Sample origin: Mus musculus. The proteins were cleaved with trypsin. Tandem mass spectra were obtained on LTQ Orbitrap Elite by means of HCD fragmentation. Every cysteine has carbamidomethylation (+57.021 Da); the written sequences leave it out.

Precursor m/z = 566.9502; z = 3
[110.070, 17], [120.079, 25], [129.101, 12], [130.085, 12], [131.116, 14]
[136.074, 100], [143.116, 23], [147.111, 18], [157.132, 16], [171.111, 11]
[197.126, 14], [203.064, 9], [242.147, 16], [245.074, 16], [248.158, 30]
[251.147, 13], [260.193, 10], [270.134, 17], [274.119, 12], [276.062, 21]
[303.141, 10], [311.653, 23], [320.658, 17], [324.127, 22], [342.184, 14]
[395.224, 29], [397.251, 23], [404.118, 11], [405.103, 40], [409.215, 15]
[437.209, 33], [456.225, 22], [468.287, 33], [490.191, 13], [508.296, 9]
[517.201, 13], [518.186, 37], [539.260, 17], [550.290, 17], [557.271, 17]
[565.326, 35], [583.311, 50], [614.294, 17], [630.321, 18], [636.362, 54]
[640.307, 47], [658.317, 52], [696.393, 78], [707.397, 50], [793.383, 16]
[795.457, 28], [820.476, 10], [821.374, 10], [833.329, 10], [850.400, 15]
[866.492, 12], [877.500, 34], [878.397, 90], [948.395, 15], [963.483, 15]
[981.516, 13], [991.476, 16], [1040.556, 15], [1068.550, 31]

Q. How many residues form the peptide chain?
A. Its length is 15 residues.

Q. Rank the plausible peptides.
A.
1. ICDQ(+0.98)ISDAVLDAHLK: highly likely, 95%

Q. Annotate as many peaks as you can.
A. 110.07 (imm H) | 129.10 (y1-H2O) | 130.09 (y1-NH3) | 147.11 (y1) | 260.19 (y2) | 274.12 (b2) | 324.13 (internal DAH) | 397.25 (y3) | 405.10 (internal CDQ(+0.98)) | 437.21 (internal LDAH) | 468.29 (y4) | 490.19 (a4) | 518.19 (b4) | 583.31 (y5) | 696.39 (y6) | 793.38 (y14++) | 795.46 (y7) | 833.33 (b7) | 866.49 (y8) | 981.52 (y9) | 1068.55 (y10)

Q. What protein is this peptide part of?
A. S-adenosylmethionine synthase isoform type-1 (Mat1a, Q91X83), residues 34 to 48.